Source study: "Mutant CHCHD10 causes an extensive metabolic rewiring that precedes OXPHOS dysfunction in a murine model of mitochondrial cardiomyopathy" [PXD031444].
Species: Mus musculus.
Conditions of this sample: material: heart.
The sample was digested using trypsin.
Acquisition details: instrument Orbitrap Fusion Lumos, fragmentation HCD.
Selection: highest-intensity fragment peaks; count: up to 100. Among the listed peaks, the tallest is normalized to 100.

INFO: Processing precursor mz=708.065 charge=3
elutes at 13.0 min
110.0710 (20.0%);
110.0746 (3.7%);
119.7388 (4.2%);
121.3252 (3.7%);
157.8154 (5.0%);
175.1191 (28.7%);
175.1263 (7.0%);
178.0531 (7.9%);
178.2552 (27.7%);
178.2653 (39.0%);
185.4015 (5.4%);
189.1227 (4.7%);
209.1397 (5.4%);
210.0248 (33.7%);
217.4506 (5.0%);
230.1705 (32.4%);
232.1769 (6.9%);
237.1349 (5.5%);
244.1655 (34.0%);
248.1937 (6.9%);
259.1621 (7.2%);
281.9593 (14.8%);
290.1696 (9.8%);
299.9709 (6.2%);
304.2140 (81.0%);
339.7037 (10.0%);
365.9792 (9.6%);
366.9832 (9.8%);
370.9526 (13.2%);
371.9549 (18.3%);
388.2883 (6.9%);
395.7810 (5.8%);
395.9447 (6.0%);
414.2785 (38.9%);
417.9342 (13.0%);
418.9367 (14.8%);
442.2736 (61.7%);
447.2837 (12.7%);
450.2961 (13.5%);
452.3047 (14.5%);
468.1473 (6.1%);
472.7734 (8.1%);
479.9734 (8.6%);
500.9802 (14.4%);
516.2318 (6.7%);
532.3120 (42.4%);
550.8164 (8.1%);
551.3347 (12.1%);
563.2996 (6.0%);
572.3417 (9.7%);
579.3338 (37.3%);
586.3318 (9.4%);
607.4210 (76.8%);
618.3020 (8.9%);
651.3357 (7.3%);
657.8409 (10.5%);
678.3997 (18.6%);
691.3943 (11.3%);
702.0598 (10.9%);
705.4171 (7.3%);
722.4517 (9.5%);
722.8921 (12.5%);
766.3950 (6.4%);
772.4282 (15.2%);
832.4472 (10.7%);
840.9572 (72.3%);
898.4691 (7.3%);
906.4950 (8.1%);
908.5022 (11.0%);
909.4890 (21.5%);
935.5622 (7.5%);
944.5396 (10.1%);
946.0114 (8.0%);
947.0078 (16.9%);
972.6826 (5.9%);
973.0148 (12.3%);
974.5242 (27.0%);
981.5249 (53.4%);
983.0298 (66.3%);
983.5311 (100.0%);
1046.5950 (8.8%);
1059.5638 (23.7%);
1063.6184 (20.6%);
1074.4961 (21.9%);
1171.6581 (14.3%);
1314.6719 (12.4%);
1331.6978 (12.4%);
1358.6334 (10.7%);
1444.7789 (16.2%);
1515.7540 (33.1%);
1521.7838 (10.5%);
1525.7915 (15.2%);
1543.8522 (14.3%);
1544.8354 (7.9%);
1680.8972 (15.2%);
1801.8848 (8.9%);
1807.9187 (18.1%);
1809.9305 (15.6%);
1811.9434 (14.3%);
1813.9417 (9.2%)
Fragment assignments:
175.12,y1
607.42,y2
304.21,y2++
722.45,y3
935.56,y5
1063.62,y6
532.31,y6++
1331.70,y8
1444.78,y9
722.89,y9++
1543.85,y10
772.43,y10++
1680.90,y11
840.96,y11++
442.27,b1
579.33,b2
290.17,b2++
678.40,b3
339.70,b3++
944.54,b5
472.77,b5++
1059.56,b6
651.34,b8++
1515.75,b10
705.42,y3-NH3
1046.60,y6-NH3
1314.67,y8-NH3
657.84,y8-NH3++
832.45,y11-NH3++
414.28,a1
551.33,a2
702.06,p-H2O+++
209.14,int HV-CO
237.13,int HV
110.07,imm H
Peptide candidates:
* (tmtpro)-HHVLH(ox)DQNVDK(tmtpro)R (confidence 90%)
Calculated monoisotopic mass: 2121.1689 Da | Intensity explained: 45% | Bond coverage: 11 of 11 | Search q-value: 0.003 | Taxon: Mus musculus